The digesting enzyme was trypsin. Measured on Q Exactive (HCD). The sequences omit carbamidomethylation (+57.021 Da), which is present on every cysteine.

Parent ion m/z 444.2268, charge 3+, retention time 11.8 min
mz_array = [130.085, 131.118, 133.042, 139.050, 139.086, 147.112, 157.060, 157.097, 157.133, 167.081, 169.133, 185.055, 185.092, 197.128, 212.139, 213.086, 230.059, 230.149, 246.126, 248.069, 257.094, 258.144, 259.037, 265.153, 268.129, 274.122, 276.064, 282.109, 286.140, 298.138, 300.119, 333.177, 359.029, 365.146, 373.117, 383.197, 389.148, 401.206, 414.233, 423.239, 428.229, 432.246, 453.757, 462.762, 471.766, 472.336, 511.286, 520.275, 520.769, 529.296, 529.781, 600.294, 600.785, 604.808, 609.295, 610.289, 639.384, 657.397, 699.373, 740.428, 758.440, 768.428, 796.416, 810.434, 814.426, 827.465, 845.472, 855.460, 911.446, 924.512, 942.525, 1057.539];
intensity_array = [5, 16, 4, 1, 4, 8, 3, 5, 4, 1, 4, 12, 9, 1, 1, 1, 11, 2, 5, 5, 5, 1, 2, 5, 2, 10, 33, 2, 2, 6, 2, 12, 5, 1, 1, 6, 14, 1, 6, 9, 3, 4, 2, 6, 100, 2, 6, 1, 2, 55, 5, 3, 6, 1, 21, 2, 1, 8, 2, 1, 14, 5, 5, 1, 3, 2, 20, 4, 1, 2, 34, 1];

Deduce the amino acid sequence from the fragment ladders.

The uncharged mass of the precursor at m/z 444.2268 (3+) is 1329.659 Da.

The y ions, taken from the C-terminus, build up from water plus a proton (19.018):
y1 147.112: +128.094 = K
y 333.177: +186.065 = a gap that could be W, or A + D, or E + G
y 432.246: +99.069 = V
y 529.296: +97.050 = P
y 657.397: +128.101 = K
y 758.440: +101.043 = T
y 845.472: +87.032 = S
y 942.525: +97.053 = P
The whole peptide (MH+) lies 388.14 above the last y ion, matching a gap that this step does not resolve

b ions in order from the N-terminus, measured from a proton (1.007):
b2 274.122: +273.115 = a gap that could be C(+57.02) + L/I, or S + W
b3 389.148: +115.026 = D

Combined: [273.115 Da]DPSTKPV[186.065 Da]K. These steps give only the mass of each gap.

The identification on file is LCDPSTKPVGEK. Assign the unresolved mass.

The gap of 273.115 is LC[+57.0215], calculated 273.115.
The gap of 186.065 is GE, calculated 186.064.
Peptide mass: 1329.660 Da (calculated).

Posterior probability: 0.99
Explained peaks:
- y1-NH3, 130.085
- imm. C(cam), 133.042
- y1, 147.112
- int. VG, 157.097
- int. PS-H2O, 167.081
- int. PV-CO, 169.133
- int. PS, 185.092
- int. PV, 197.128
- int. TK-H2O, 212.139
- int. DP, 213.086
- int. TK, 230.149
- a2, 246.126
- int. CD-CO, 248.069
- y2-H2O, 258.144
- y5^2, 265.153
- int. PST-H2O, 268.129
- b2, 274.122
- int. CD, 276.064
- int. DPS-H2O, 282.109
- int. PST, 286.140
- int. DPS, 300.119
- y3, 333.177
- int. CDP, 373.117
- b3, 389.148
- y4-H2O, 414.233
- y8^2, 423.239
- y4, 432.246
- y9-H2O^2, 462.762
- y9^2, 471.766
- y5-H2O, 511.286
- y10-H2O^2, 520.275
- y10-NH3^2, 520.769
- y5, 529.296
- y11-H2O^2, 600.294
- y11-NH3^2, 600.785
- y11^2, 609.295
- y6-H2O, 639.384
- y6, 657.397
- y7-H2O, 740.428
- y7, 758.440
- y8-H2O, 827.465
- y8, 845.472
- y9-H2O, 924.512
- y9, 942.525